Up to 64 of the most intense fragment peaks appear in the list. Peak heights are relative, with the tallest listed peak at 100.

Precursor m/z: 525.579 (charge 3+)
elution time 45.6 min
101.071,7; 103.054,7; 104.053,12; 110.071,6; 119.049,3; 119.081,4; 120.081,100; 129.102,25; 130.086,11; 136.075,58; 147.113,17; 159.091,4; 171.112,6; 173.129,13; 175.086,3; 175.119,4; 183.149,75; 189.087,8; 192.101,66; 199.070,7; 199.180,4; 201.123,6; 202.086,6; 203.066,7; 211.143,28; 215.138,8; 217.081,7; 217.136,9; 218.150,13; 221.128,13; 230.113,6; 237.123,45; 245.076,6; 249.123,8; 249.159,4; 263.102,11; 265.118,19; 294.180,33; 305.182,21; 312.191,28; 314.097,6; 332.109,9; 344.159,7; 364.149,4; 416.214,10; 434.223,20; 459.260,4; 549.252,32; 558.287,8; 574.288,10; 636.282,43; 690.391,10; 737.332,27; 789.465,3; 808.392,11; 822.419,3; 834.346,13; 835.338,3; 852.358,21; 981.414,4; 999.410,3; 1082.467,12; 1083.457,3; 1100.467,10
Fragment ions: 147.113 is y1 +K; 218.150 is y2 +A; 305.182 is y3 +S; 434.223 is y4 +E; 549.252 is y5 +D; 636.282 is y6 +S; 737.332 is y7 +T; 852.358 is y8 +D; 1100.467 is y10 +TF; 265.118 is b2 +YT; 129.102 is y1-H2O; 130.086 is y1-NH3; 201.123 is y2-NH3; 416.214 is y4-H2O; 834.346 is y8-H2O; 835.338 is y8-NH3; 981.414 is y9-H2O; 1082.467 is y10-H2O; 1083.457 is y10-NH3; 344.159 is b3-H2O; 558.287 is b5-H2O; 237.123 is a2; 183.149 is PI-CO internal; 189.087 is TS internal; 199.070 is DT-H2O internal; 203.066 is SD internal; 211.143 is PI internal; 215.138 is IT internal; 217.081 is DT internal; 221.128 is TF-CO internal; 245.076 is DE internal; 249.123 is TF internal; 263.102 is FD internal; 294.180 is TPI-H2O internal; 312.191 is TPI internal; 314.097 is SDE-H2O internal; 332.109 is SDE internal; 364.149 is TFD internal; 459.260 is PITF internal; 574.288 is PITFD internal; 120.081 is F immonium; 136.075 is Y immonium
Interpretation: YTPITFDTSDESAK [0.99]
Modifications: none | Formula: C69H103N15O27 | Monoisotopic mass: 1573.7148 Da | Intensity explained: 80% | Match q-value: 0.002 | Neutral mass: 1573.715 Da | Order not shown by the fragments: Y1-T2, P3-I4, T5-F6

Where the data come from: Peptides were produced with trypsin as the protease. The instrument was Q Exactive.